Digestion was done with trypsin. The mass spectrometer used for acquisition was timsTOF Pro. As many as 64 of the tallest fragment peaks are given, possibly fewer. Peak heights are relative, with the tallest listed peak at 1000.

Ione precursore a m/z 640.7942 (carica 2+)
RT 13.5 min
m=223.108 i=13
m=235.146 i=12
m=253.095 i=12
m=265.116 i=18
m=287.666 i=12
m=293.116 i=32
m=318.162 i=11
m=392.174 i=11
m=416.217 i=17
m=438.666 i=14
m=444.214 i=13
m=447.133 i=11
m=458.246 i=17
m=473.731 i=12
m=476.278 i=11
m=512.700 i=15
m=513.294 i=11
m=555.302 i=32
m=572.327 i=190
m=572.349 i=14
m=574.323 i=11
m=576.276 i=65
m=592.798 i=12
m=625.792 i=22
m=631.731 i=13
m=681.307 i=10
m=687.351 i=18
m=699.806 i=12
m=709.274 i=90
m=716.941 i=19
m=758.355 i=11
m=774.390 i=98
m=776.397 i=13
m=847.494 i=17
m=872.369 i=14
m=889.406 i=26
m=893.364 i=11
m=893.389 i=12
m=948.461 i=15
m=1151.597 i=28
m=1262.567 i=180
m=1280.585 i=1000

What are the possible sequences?
DYLDSDPSGRR, 99%

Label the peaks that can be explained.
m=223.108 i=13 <?>
m=235.146 i=12 <?>
m=253.095 i=12 <?>
m=265.116 i=18 <?>
m=287.666 i=12 <?>
m=293.116 i=32 <?>
m=318.162 i=11 <?>
m=392.174 i=11 <b_3>
m=416.217 i=17 <?>
m=438.666 i=14 <?>
m=444.214 i=13 <?>
m=447.133 i=11 <?>
m=458.246 i=17 <y_4-NH3>
m=473.731 i=12 <?>
m=476.278 i=11 <?>
m=512.700 i=15 <?>
m=513.294 i=11 <?>
m=555.302 i=32 <y_5-NH3>
m=572.327 i=190 <y_5>
m=572.349 i=14 <?>
m=574.323 i=11 <?>
m=576.276 i=65 <?>
m=592.798 i=12 <?>
m=625.792 i=22 <?>
m=631.731 i=13 <?>
m=681.307 i=10 <?>
m=687.351 i=18 <y_6>
m=699.806 i=12 <?>
m=709.274 i=90 <b_6>
m=716.941 i=19 <?>
m=758.355 i=11 <?>
m=774.390 i=98 <y_7>
m=776.397 i=13 <?>
m=847.494 i=17 <?>
m=872.369 i=14 <y_8-NH3>
m=889.406 i=26 <y_8>
m=893.364 i=11 <b_8>
m=893.389 i=12 <?>
m=948.461 i=15 <?>
m=1151.597 i=28 <?>
m=1262.567 i=180 <?>
m=1280.585 i=1000 <precursor>

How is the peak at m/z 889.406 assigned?
The ion y_8 accounts for m/z 889.406: the last 8 residues (DSDPSGRR), charge 1+.

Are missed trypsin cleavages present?
1 missed, following R10.